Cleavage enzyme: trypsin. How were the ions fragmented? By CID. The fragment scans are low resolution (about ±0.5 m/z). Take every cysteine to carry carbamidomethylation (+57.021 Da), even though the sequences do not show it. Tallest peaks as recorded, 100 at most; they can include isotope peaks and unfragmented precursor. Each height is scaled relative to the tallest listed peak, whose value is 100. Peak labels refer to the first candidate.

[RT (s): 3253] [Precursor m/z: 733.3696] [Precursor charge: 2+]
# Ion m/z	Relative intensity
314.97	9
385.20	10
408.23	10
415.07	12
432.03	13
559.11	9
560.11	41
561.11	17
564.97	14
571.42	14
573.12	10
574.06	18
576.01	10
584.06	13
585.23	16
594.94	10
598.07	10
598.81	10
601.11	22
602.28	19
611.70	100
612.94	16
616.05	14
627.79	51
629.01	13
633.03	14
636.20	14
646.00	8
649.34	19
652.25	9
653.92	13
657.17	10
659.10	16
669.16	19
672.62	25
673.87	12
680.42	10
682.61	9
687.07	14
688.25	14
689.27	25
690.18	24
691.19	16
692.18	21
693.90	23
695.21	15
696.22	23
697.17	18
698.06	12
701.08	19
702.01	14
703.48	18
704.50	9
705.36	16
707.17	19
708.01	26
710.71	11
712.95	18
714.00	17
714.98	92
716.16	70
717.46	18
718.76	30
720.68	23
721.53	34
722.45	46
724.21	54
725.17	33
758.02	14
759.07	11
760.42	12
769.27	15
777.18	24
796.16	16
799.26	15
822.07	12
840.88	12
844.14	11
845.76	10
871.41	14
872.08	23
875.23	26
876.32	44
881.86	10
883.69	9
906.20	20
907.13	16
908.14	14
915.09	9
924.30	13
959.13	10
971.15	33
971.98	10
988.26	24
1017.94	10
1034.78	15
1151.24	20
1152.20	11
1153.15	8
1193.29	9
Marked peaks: 724.21 [precursor-H2O²⁺]; 560.11 [y6]; 875.23 [y8]; 689.27 [y7]; 988.26 [y9]; 777.18 [b6]; 906.20 [b7]; 574.06 [b5-NH3]; 561.11 [y6 13C]; 573.12 [b5-H2O]; 314.97 [b3]
Sequence: NSIYLWEPASGTK, 95%
Modified residues: none; Theoretical neutral mass: 1464.7249 Da; Mass error: -0.2 ppm; Explained intensity: 14%; Backbone bonds with an ion: 5 of 12; Measured neutral mass: 1464.725 Da